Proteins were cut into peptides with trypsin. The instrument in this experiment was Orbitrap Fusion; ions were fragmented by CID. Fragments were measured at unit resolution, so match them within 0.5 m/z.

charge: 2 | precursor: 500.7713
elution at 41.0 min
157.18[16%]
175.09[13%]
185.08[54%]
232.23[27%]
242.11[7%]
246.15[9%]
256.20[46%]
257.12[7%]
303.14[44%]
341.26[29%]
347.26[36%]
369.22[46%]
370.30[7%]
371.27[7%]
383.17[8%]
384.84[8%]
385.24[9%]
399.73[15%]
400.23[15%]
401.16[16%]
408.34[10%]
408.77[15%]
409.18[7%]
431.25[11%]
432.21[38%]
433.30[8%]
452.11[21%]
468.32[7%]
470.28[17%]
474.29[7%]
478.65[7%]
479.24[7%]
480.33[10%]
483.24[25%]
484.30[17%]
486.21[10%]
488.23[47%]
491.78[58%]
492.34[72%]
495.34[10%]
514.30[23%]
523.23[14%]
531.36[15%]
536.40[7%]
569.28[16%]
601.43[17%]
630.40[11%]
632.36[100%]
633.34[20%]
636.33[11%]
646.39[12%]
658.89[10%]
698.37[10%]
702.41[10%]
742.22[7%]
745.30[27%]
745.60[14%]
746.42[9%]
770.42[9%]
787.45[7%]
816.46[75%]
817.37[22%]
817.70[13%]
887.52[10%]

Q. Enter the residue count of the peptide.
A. 10 residues.

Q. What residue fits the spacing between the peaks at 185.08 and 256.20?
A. A residue mass of 71.04, that of alanine (A), matches the observed gap of 71.12.

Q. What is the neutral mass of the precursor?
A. 999.528 Da. Working: subtract the proton mass 1.00728 from the m/z, then multiply by 2.

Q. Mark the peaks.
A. y(1) = 175.09 | y(2) = 232.23 | y(3) = 303.14 | y(4) = 432.21 | y(6) = 632.36 | y(7) = 745.30 | y(8) = 816.46 | y(8)²⁺ = 408.77 | y(9) = 887.52 | b(2) = 185.08 | b(3) = 256.20 | b(4) = 369.22 | b(6) = 569.28 | b(7) = 698.37 | y(5)-NH3 = 486.21 | b(5)-H2O = 480.33 | a(4) = 341.26 | a(5) = 470.28 | a(2) or y(1)-H2O = 157.18 | precursor-H2O²⁺ = 491.78 | b(4) 13C = 370.30 | y(4) 13C = 433.30 | y(6) 13C = 633.34 | y(8) 13C = 817.37

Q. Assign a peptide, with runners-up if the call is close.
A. IAALEAEAGR
Probability: 99%

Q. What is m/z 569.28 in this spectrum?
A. At m/z 569.28 the ion is b(6), which denotes the first 6 residues (IAALEA), charge 1+.

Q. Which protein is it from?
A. Centrosomal protein of 162 kDa (AB1Y20_022254, A0AB34JGE1), residues 489 to 498.